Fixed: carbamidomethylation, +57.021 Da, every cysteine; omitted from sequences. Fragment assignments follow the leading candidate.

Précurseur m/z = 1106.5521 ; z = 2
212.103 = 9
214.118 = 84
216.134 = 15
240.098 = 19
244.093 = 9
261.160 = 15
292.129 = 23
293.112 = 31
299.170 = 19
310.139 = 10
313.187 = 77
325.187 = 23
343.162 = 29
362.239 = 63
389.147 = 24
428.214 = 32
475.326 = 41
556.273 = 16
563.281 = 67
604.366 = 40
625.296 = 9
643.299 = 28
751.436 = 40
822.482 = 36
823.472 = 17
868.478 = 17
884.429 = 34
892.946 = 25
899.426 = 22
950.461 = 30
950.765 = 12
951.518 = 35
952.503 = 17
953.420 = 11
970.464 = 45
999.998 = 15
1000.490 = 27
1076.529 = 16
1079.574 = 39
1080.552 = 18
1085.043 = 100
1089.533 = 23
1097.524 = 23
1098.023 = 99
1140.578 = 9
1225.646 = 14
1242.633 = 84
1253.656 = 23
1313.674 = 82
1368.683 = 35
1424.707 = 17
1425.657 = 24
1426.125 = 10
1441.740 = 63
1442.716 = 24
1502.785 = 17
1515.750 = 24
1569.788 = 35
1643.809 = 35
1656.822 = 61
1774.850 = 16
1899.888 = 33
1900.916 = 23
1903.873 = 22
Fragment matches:
214.118  b2
216.134  internal SK
244.093  internal DQ
292.129  internal YQ
313.187  b3
343.162  internal VDQ
362.239  y3
428.214  b4
475.326  y4
556.273  b5
604.366  y5
625.296  b6-H2O
643.299  b6
751.436  y6
822.482  y7
884.429  y15-NH3^2
892.946  y15^2
899.426  b8
950.461  y16^2
951.518  y8
953.420  b9-NH3
970.464  b9
999.998  y17^2
1079.574  y9
1097.524  p-H2O^2
1098.023  p-NH3^2
1242.633  y10
1313.674  y11
1424.707  y12-NH3
1441.740  y12
1569.788  y13
1656.822  y14
1899.888  y16
Interpretation: (+43.01)-GIVDQSQQAYQEAFEISKK
Estimated probability: 99%
Next best: -
Modifications: carbamylation on the N-terminus
Elemental formula: C96H150N26O34
Theoretical neutral mass: 2211.0808 Da
Error: +4.0 ppm
Bond coverage: 15 of 18

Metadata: Sample origin: Homo sapiens. The peptides come from proteins digested with trypsin. Which fragmentation method? HCD.